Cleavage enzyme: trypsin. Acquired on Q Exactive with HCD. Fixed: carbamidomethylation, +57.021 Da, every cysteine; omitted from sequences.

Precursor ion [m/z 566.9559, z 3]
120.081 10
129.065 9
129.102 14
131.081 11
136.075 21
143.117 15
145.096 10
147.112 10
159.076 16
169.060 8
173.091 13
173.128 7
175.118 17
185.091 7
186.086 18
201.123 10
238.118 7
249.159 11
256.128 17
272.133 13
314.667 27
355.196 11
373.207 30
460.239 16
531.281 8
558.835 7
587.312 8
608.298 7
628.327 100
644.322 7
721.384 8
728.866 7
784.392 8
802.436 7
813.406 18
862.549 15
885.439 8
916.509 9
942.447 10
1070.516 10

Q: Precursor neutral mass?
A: 1697.846 Da. Working: subtract the proton mass 1.00728 from the m/z, then multiply by 3.

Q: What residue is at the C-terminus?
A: K, lysine.

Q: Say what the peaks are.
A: {"129.102": "y1-H2O", "131.081": "internal-AS-CO", "145.096": "a2", "147.112": "y1", "159.076": "internal-AS", "173.091": "b2", "173.128": "internal-TV-CO", "185.091": "internal-SP", "186.086": "internal-GQ", "201.123": "internal-TV", "256.128": "b3-H2O", "314.667": "y6^2", "355.196": "b4-H2O", "373.207": "b4", "460.239": "y4", "628.327": "y6", "644.322": "b7", "813.406": "y8", "942.447": "y9"}

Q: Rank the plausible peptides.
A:
#1 ATTVVDGLEGQPASPEK, 99%

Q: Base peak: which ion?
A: m/z 628.327: y6, the last 6 residues (PASPEK), charge 1+.

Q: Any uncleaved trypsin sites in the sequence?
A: None.

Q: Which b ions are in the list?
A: b2, b4 and b7.

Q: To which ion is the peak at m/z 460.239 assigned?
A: m/z 460.239 = y4; the last 4 residues (SPEK), charge 1+.